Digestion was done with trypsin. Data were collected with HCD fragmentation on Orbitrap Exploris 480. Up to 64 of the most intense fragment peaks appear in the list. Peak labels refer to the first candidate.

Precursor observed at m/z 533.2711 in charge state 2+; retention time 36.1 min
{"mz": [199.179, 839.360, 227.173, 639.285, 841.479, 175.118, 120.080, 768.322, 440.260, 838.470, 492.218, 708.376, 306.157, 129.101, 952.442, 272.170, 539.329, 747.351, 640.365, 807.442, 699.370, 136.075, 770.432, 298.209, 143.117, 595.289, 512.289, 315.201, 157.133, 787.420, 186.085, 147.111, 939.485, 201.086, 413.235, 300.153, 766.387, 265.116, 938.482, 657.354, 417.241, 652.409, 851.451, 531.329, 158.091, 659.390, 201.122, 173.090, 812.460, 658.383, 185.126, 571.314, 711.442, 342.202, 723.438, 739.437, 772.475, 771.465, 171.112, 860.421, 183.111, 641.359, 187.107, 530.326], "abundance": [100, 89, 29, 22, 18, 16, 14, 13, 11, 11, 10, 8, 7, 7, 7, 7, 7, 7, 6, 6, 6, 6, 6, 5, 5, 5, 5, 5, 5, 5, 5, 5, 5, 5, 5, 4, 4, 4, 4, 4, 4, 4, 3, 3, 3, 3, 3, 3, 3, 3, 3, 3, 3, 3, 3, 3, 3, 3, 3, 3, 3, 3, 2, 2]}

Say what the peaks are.
120.080 is immonium F, 157.133 is internal-IA-CO, 158.091 is y1-NH3, 173.090 is internal-AE-CO, 175.118 is y1, 185.126 is internal-IA, 199.179 is a2, 201.086 is internal-AE, 227.173 is b2, 298.209 is b3, 306.157 is y2, 492.218 is y4, 639.285 is y5, 768.322 is y6, 839.360 is y7, 952.442 is y8

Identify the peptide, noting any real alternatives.
1. LIAEFGEMR - confident
Further peaks fit a co-eluting peptide: LINANMMVLGHEPR (3+, m/z 532.28): 272.170 is y2, 595.289 is y5, 708.376 is y6, 807.442 is y7, 938.482 is y8